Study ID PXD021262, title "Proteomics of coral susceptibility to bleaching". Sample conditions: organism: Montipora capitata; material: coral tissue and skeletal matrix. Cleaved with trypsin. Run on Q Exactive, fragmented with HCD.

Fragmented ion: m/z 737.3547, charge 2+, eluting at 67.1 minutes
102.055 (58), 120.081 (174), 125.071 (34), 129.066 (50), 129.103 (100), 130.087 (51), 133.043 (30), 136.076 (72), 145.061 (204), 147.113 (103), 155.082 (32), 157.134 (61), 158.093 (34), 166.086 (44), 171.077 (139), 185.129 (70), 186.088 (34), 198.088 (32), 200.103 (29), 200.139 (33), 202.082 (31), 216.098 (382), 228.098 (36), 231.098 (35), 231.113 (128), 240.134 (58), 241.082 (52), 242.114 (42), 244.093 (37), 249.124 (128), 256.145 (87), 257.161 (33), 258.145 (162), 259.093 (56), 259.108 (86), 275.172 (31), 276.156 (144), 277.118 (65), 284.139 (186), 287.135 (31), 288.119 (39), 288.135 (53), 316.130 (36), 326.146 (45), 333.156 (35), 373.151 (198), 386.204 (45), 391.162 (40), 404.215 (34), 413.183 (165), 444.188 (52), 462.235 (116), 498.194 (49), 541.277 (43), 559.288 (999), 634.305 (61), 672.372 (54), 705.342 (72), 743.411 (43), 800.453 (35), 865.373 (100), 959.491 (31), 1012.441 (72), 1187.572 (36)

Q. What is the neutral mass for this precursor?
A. Take the m/z, subtract 1.00728, multiply what remains by 2, and you get 1472.695 Da.

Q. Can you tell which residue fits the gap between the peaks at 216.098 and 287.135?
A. The gap comes to 71.037. The residue that fits is alanine (A), residue mass 71.037.

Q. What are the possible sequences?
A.
* SGAAGGNSEAIPWEK, 99%

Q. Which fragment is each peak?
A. 559.288 [y4], 216.098 [b3], 145.061 [b2], 284.139 [int PW], 413.183 [int PWE], 258.145 [y2-H2O], 276.156 [y2], 462.235 [y3], 147.113 [y1], 129.103 [y1-H2O], 256.145 [int PW-CO], 185.129 [int AI], 157.134 [int AI-CO], 102.055 [imm(E)], 672.372 [y5], 288.135 [int WE-CO], 130.087 [y1-NH3], 129.066 [int GA], 498.194 [b7-NH3], 326.146 [b5-H2O], 743.411 [y6], 541.277 [y4-H2O], 288.119 [int SEA], 1187.572 [y11], 316.130 [int WE], 186.088 [int AGG], 198.088 [b3-H2O], 287.135 [b4], 202.082 [int NS], 959.491 [y8], 200.103 [int GAA]

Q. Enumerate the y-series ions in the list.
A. y1, y2, y3, y4, y5, y6, y8 and y11.

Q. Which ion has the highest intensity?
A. m/z 559.288 corresponds to y4, i.e. the last 4 residues (PWEK), charge 1+.